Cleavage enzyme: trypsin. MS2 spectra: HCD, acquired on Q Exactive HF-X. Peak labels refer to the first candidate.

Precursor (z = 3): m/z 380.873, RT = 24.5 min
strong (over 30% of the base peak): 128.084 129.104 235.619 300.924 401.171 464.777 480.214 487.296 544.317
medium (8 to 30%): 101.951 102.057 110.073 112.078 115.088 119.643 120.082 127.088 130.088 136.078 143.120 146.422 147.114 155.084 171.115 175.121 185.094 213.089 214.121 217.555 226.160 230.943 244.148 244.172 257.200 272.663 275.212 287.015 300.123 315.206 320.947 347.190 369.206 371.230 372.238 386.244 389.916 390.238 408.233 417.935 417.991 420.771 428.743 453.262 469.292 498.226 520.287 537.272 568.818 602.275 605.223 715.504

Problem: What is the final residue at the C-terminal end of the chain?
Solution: Lysine (K)

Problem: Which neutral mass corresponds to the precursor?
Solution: 1139.597 Da, i.e. (m/z − 1.00728) × 3.

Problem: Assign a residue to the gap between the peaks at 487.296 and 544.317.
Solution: The distance between the peaks is 57.021, which fits the residue mass of glycine (G), 57.021.

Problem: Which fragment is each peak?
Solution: 129.104 y1-H2O+, 130.088 y1-NH3+, 147.114 y1+, 171.115 a2+, 244.148 y4++, 257.200 y2-H2O+, 272.663 y5++, 275.212 y2+, 300.123 int(PDS), 347.190 y10+++, 390.238 y3+, 401.171 b4+, 480.214 b5-H2O+, 487.296 y4+, 498.226 b5+, 520.287 y10++, 544.317 y5+

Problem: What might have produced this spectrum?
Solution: TPDSPVGPN[Deamidated]KK (firm)